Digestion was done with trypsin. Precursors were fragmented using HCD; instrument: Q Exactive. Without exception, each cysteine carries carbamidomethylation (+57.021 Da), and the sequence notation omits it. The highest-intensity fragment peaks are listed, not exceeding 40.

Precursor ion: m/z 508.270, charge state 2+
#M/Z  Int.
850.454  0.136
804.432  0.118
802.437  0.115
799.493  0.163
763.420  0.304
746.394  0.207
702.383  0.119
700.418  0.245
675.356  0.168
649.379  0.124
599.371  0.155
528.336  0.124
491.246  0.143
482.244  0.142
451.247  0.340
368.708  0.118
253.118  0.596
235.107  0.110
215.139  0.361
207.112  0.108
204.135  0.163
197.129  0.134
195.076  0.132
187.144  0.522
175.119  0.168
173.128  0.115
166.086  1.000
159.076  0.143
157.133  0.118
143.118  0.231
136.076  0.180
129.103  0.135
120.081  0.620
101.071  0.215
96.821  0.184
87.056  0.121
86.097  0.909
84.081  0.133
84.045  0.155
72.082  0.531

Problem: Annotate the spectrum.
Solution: 166.086 = y1, 253.118 = y2, 804.432 = y7, 451.247 = y8 2+, 482.244 = b4, 763.420 = b7, 850.454 = b8, 235.107 = y2-H2O, 195.076 = b2-NH3, 675.356 = b6-NH3, 746.394 = b7-NH3, 87.056 = a1, 159.076 = internal-AS, 649.379 = internal-PNRPIA, 86.097 = imm(L/I), 120.081 = imm(F)

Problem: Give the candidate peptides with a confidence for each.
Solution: NPNRPIASF - high